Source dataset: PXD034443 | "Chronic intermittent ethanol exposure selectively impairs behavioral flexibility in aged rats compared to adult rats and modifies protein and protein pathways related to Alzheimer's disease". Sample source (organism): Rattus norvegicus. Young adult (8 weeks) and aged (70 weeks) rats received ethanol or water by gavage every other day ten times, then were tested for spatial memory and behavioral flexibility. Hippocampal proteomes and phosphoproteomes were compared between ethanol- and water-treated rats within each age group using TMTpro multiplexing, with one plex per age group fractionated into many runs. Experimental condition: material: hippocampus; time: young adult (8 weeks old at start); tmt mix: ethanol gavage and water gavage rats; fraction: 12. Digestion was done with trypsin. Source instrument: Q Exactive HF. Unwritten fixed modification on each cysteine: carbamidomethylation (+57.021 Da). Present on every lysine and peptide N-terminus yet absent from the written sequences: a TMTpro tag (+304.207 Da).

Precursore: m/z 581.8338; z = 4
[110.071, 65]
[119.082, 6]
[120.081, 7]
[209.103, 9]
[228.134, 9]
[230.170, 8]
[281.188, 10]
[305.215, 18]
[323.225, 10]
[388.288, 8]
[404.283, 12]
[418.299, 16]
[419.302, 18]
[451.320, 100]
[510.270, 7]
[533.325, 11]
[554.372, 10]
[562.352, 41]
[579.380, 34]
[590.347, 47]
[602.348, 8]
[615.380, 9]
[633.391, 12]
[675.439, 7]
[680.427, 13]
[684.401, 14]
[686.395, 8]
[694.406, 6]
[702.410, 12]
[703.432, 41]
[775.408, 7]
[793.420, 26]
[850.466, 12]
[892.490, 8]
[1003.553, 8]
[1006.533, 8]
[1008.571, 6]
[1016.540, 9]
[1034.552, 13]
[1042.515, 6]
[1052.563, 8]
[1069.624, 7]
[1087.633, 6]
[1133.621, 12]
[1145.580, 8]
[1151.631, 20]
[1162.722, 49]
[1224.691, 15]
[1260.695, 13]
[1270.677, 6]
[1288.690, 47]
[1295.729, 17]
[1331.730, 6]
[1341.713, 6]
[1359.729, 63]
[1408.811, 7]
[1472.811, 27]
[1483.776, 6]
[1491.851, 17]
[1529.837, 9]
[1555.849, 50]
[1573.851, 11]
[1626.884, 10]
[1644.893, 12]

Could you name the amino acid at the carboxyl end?
Residue: lysine (K).

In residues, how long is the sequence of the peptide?
Residues: 16.

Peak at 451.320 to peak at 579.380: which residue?
The spacing of 128.060 matches glutamine (Q), whose residue mass is 128.059.

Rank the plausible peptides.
{"VEGLM[Oxidation]TTVHAITATQK": 0.99}

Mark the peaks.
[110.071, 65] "Imm-H"
[119.082, 6] "n/a"
[120.081, 7] "n/a"
[209.103, 9] "int. HA"
[228.134, 9] "n/a"
[230.170, 8] "n/a"
[281.188, 10] "n/a"
[305.215, 18] "intact tag"
[323.225, 10] "n/a"
[388.288, 8] "n/a"
[404.283, 12] "b1"
[418.299, 16] "n/a"
[419.302, 18] "n/a"
[451.320, 100] "y1"
[510.270, 7] "n/a"
[533.325, 11] "b2"
[554.372, 10] "n/a"
[562.352, 41] "a3"
[579.380, 34] "y2"
[590.347, 47] "b3"
[602.348, 8] "n/a"
[615.380, 9] "n/a"
[633.391, 12] "n/a"
[675.439, 7] "a4"
[680.427, 13] "y3"
[684.401, 14] "n/a"
[686.395, 8] "n/a"
[694.406, 6] "n/a"
[702.410, 12] "n/a"
[703.432, 41] "b4"
[775.408, 7] "n/a"
[793.420, 26] "n/a"
[850.466, 12] "b5"
[892.490, 8] "n/a"
[1003.553, 8] "n/a"
[1006.533, 8] "n/a"
[1008.571, 6] "n/a"
[1016.540, 9] "n/a"
[1034.552, 13] "b7-H2O"
[1042.515, 6] "n/a"
[1052.563, 8] "b7"
[1069.624, 7] "n/a"
[1087.633, 6] "b8-CH4SO"
[1133.621, 12] "b8-H2O"
[1145.580, 8] "n/a"
[1151.631, 20] "b8"
[1162.722, 49] "n/a"
[1224.691, 15] "b9-CH4SO"
[1260.695, 13] "a9"
[1270.677, 6] "b9-H2O"
[1288.690, 47] "b9"
[1295.729, 17] "b10-CH4SO"
[1331.730, 6] "a10"
[1341.713, 6] "b10-H2O"
[1359.729, 63] "b10"
[1408.811, 7] "b11-CH4SO"
[1472.811, 27] "b11"
[1483.776, 6] "n/a"
[1491.851, 17] "n/a"
[1529.837, 9] "n/a"
[1555.849, 50] "b12-H2O"
[1573.851, 11] "b12"
[1626.884, 10] "b13-H2O"
[1644.893, 12] "b13"